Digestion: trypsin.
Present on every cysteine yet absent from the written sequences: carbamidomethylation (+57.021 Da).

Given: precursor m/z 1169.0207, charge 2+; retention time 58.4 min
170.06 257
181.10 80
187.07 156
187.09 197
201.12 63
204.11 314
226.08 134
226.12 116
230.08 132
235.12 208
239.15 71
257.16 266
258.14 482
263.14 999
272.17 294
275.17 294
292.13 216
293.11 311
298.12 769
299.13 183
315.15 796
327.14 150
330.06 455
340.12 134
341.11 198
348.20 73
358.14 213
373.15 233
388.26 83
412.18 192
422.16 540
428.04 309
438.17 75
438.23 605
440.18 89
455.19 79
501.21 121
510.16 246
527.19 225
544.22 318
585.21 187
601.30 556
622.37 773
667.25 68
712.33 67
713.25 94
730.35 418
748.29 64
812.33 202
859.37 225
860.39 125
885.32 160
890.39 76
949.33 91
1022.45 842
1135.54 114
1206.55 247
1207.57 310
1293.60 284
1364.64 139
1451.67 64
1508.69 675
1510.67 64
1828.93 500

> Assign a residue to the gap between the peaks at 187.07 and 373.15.
The gap is 186.08, which matches tryptophan (W), residue mass 186.08.

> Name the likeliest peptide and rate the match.
GEWQNDVGSASAIYEEYYQK
Reliability: 99%

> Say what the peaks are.
| m/z | ion |
|---|---|
| 1022.45 | y7 |
| 1508.69 | y13 |
| 438.23 | y3 |
| 601.30 | y4 |
| 422.16 | int(YEE) |
| 258.14 | y2-NH3 |
| 730.35 | y5 |
| 544.22 | int(WQND) |
| 275.17 | y2 |
| 1293.60 | y10 |
| 257.16 | y2-H2O |
| 373.15 | b3 |
| 859.37 | y6 |
| 358.14 | int(QND) |
| 812.33 | b7-NH3 |
| 187.07 | b2 |
| 1364.64 | y11 |
| 501.21 | b4 |
| 1135.54 | y8 |
| 713.25 | b6-NH3 |
| 455.19 | int(YYQ) |
| 712.33 | y5-H2O |
| 1451.67 | y12 |

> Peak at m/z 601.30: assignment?
The ion y4 accounts for m/z 601.30: the last 4 residues (YYQK), charge 1+.